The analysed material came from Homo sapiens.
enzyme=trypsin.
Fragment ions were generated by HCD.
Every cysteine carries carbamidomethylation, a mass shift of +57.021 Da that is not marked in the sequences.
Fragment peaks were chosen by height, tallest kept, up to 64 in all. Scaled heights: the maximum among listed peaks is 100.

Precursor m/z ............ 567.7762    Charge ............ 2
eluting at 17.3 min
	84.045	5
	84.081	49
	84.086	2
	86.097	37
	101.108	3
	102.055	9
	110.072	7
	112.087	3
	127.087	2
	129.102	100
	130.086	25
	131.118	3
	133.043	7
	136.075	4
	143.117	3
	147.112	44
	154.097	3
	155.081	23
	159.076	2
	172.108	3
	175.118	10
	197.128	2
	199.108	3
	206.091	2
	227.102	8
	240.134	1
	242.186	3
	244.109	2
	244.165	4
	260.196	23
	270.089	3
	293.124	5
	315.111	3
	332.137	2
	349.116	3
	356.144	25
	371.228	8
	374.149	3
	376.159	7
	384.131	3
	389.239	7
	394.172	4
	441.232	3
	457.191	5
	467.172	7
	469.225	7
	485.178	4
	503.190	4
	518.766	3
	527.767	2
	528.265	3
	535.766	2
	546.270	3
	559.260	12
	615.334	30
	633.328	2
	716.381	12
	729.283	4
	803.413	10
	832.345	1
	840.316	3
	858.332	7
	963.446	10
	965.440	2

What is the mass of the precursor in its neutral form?
1133.538 Da, the result of (m/z minus 1.00728) times 2.

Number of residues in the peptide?
Number of residues: 9.

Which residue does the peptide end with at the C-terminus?
Lysine (K).

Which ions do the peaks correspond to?
y1-H2O = 129.102, immonium K-NH3 = 84.081, y1 = 147.112, immonium L/I = 86.097, y5 = 615.334, y1-NH3 = 130.086, int(PEE) = 356.144, y2 = 260.196, parent-NH3++ = 559.260, y6 = 716.381, y8 = 963.446, y7 = 803.413, immonium E = 102.055, int(PE) = 227.102, y3-H2O = 371.228, int(PEEI) = 469.225, y3 = 389.239, b7-NH3 = 858.332, immonium C(cam) = 133.043, immonium E-H2O = 84.045, int(TPEE) = 457.191, b6-NH3 = 729.283, b4-NH3 = 503.190, int(TP) = 199.108, y2-H2O = 242.186, b2-NH3 = 315.111, immonium K = 101.108, b1 = 172.108, int(CST) = 349.116, b2 = 332.137

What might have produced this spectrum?
1) (carb)-KCSTPEEIK (99%)

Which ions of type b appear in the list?
b1 and b2.

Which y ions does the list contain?
y1, y2, y3, y5, y6, y7 and y8.